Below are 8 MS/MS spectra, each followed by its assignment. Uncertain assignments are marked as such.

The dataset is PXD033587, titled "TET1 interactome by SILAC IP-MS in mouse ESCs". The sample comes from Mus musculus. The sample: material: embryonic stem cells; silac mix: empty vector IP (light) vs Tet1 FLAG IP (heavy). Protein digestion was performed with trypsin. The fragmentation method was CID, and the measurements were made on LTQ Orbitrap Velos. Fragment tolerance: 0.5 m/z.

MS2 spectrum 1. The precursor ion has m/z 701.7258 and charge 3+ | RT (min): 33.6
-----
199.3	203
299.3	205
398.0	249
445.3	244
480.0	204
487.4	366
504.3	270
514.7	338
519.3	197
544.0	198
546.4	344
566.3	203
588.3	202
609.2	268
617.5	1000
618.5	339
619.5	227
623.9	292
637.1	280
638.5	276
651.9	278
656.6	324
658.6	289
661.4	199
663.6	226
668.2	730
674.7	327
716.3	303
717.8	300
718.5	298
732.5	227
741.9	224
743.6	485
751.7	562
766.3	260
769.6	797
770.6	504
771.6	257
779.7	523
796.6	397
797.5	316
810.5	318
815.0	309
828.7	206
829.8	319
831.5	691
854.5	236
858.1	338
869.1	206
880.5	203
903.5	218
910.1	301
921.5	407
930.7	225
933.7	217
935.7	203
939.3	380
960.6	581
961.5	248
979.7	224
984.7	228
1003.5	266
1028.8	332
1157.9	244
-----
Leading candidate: LIGLSATLPNYEDVATFLR(+10.01)
Probability correct: 99%
Protein: U5 small nuclear ribonucleoprotein 200 kDa helicase (Snrnp200, Q6P4T2) | Location: 648-666 | Stretches of unproven order: G3-S5, A6-T7, P9-Y11, D13-V14, L18-R19
Ion assignments:
445.3: y3+
546.4: y4+
617.5: y5+
831.5: y7+
960.6: y8+
668.2: y11++
810.5: y14++
939.3: y17++
656.6: b7+
769.6: b8+
637.1: b12++
779.7: b15++
903.5: b17++
638.5: b7-H2O+
199.3: a2+
618.5: y5+ M+1
770.6: b8+ M+1
961.5: y8+ M+1

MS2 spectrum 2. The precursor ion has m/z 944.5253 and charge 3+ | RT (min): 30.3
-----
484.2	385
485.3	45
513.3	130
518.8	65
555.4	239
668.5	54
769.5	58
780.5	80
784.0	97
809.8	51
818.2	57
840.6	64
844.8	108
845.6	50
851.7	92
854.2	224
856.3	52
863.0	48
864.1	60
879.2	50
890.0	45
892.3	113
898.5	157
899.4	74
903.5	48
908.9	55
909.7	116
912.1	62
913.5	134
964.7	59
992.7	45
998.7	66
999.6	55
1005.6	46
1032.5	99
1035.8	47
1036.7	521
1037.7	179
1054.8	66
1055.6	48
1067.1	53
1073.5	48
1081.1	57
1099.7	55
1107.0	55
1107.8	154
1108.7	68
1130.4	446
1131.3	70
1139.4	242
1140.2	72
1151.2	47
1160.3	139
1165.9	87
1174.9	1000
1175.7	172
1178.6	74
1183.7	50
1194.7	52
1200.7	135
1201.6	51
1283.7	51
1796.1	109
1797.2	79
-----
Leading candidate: LAQEAPGLAFTTPVVASAAPVATLAPTTR(+10.01)
Probability correct: 99%
Protein: Calmodulin-regulated spectrin-associated protein 3 (Camsap3, Q80VC9) | Location: 936-964 | Stretches of unproven order: L1-A5, P6-L8, P13-A16, P20-V21, P26-R29
Ion assignments:
484.2: y4+
555.4: y5+
668.5: y6+
769.5: y7+
840.6: y8+
1036.7: y10+
1107.8: y11+
1178.6: y12+
1160.3: y24++
513.3: b5+
780.5: b8+
851.7: b9+
998.7: b10+
1099.7: b11+
1200.7: b12+
784.0: b16++
863.0: b18++
1796.1: b19+
898.5: b19++
1032.5: b22++
1139.4: b24++
1174.9: b25++
1183.7: b12-NH3+
854.2: b18-H2O++
1130.4: b24-H2O++
1165.9: b25-H2O++
485.3: y4+ M+1
1037.7: y10+ M+1
1108.7: y11+ M+1
1201.6: b12+ M+1
1797.2: b19+ M+1

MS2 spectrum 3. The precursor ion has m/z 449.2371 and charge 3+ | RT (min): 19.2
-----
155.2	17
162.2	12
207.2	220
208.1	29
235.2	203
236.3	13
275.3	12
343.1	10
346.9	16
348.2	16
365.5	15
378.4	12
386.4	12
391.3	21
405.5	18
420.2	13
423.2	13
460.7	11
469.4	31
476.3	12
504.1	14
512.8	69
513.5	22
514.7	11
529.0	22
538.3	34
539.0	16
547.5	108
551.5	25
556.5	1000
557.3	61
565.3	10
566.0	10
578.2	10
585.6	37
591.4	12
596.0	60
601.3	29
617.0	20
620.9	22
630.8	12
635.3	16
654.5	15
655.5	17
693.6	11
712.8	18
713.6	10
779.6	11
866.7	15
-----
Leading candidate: SFSSASSTSHLVK(+8.01)
Probability correct: 99%
Protein: Methylcytosine dioxygenase TET1 (Tet1, Q3URK3) | Location: 1753-1765 | Stretches of unproven order: S1-F2, A5-K13
Ion assignments:
469.4: y9++
512.8: y10++
556.5: y11++
235.2: b2+
620.9: y12-H2O++
207.2: a2+

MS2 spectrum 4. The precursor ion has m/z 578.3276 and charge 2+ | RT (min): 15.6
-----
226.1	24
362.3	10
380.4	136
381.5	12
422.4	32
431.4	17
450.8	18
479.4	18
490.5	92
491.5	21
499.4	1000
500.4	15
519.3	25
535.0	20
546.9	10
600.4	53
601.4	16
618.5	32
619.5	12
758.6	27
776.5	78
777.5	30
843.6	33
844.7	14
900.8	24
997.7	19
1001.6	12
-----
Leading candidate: SAPGGGNK(+8.01)VPQK(+8.01)
Probability correct: 99%
Protein: Nucleophosmin (Npm1, Q61937) | Location: 143-154 | Stretches of unproven order: S1-A2, G5-K8, P10-Q11
Ion assignments:
380.4: y3+
479.4: y4+
843.6: y8+
422.4: y8++
900.8: y9+
499.4: y10++
776.5: b9+
1001.6: b11+
362.3: y3-H2O+
490.5: y10-H2O++
758.6: b9-H2O+
381.5: y3+ M+1
777.5: b9+ M+1
844.7: y8+ M+1

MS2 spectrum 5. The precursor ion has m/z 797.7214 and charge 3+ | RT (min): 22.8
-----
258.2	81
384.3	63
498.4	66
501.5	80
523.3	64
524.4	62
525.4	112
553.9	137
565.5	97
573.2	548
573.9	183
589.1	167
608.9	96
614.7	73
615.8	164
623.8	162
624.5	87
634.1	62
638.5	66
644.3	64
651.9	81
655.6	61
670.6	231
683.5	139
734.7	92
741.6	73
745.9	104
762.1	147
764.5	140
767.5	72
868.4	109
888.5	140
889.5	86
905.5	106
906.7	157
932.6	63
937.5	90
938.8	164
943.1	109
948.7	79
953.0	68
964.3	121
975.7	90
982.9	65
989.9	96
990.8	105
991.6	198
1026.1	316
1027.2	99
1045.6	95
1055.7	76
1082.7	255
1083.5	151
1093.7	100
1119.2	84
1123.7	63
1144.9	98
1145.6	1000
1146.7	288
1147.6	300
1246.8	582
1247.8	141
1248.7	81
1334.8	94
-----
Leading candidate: NLIAGLK(+8.01)EQEAAPC(+57.02)DC(+57.02)DGGTQK(+8.01)
Probability correct: 99%
Protein: Methylcytosine dioxygenase TET1 (Tet1, Q3URK3) | Location: 1358-1379 | Stretches of unproven order: N1-L2, G5-L6, K7-Q9, P13-C14, D15-D17, T20-Q21
Ion assignments:
384.3: y3+
498.4: y5+
888.5: y8+
1145.6: y10+
573.2: y10++
608.9: y11++
644.3: y12++
905.5: y16++
990.8: y18++
1026.1: y19++
1082.7: y20++
975.7: b9+
1246.8: b12+
623.8: b12++
1119.2: b21++
953.0: y17-H2O++
889.5: y8+ M+1
1146.7: y10+ M+1
1247.8: b12+ M+1

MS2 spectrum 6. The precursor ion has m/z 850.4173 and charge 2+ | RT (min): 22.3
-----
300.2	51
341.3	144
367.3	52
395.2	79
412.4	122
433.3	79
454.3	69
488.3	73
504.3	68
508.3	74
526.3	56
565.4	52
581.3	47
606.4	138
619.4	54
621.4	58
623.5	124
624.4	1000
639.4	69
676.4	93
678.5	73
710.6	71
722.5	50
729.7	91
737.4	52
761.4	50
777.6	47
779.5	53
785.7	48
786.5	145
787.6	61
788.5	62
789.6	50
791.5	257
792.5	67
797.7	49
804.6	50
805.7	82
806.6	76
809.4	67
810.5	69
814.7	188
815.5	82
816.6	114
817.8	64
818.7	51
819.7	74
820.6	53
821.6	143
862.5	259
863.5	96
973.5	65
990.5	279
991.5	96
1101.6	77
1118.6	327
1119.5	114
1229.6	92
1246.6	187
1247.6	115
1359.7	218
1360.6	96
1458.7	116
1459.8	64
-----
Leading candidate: IQVLQQQADD(+57.02)AEER
Probability correct: 35%
Next best: IQVLQQQAD(+57.02)DAEER, 35%
Ion assignments (best match):
433.3: y3+
504.3: y4+
676.4: y5+
791.5: y6+
862.5: y7+
990.5: y8+
1118.6: y9+
1246.6: y10+
1359.7: y11+
1458.7: y12+
341.3: b3+
454.3: b4+
710.6: b6+
973.5: y8-NH3+
1101.6: y9-NH3+
1229.6: y10-NH3+
565.4: b5-NH3+
821.6: b7-NH3+
792.5: y6+ M+1
863.5: y7+ M+1
991.5: y8+ M+1
1119.5: y9+ M+1
1247.6: y10+ M+1
1360.6: y11+ M+1
1459.8: y12+ M+1

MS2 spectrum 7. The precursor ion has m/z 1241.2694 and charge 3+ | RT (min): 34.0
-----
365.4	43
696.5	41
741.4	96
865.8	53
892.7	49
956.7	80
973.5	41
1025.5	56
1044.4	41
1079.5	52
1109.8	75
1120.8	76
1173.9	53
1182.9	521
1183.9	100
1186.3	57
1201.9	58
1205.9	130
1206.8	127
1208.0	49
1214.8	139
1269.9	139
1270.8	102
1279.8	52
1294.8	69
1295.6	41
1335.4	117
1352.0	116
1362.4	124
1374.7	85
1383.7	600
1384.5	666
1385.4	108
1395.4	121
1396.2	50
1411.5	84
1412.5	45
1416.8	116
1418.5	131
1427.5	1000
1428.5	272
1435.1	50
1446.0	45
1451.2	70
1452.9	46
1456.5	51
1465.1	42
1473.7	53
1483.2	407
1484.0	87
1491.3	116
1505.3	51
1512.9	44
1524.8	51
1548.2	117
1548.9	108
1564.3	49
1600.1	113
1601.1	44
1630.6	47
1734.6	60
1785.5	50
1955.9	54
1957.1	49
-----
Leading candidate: GYEDYLQSPLQPLM(+15.99)DNLESQTYEVFEK(+8.01)DPIK(+8.01)
Probability correct: 90%
Protein: Protein arginine N-methyltransferase 5 (Prmt5, Q8CIG8) | Location: 303-333 | Stretches of unproven order: G1-Y5, L10-Q11, P12-L13, M14-D15, N16-E18, Q20-Y22, E23-V24, F25-D28, P29-K31
Ion assignments:
365.4: y3+
892.7: y7+
1120.8: y9+
1512.9: y12+
1600.1: y13+
1955.9: y16+
1109.8: y18++
1214.8: y20++
1335.4: y22++
1383.7: y23++
1427.5: y24++
1491.3: y25++
1548.2: y26++
741.4: b6+
956.7: b8+
1294.8: b11+
973.5: y8-H2O+
1205.9: y20-H2O++
1269.9: y21-H2O++
1418.5: y24-H2O++
1025.5: a9+
1374.7: b12-NH3+ or y23-H2O++
1295.6: b11+ M+1
1601.1: y13+ M+1
1957.1: y16+ M+1

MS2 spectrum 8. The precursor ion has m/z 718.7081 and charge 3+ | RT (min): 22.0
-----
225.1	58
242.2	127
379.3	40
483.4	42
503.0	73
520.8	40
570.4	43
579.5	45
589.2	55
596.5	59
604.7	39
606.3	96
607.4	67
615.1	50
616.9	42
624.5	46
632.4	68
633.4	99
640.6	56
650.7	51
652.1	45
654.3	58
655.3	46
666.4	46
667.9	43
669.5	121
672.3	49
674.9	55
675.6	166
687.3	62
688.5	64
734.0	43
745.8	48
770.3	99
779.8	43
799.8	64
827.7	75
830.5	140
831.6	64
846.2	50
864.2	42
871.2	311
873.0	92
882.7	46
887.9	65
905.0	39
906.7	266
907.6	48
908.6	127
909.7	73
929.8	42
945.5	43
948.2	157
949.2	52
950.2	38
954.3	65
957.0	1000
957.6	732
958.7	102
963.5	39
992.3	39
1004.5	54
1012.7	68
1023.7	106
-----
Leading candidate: LQTASDESYK(+8.01)DPTNIQLSK(+8.01)
Probability correct: 99%
Protein: Spectrin alpha chain, non-erythrocytic 1 (Sptan1, A3KGU9) | Location: 1571-1589 | Stretches of unproven order: L1-T3, S5-D6, E7-K10, P12-N14, I15-K19
Ion assignments:
596.5: y5+
908.6: y8+
1023.7: y9+
770.3: y13++
871.2: y15++
906.7: y16++
242.2: y2+ or b2+
948.2: b17-H2O++ or y17-H2O++
957.0: b17++ or y17++
909.7: y8+ M+1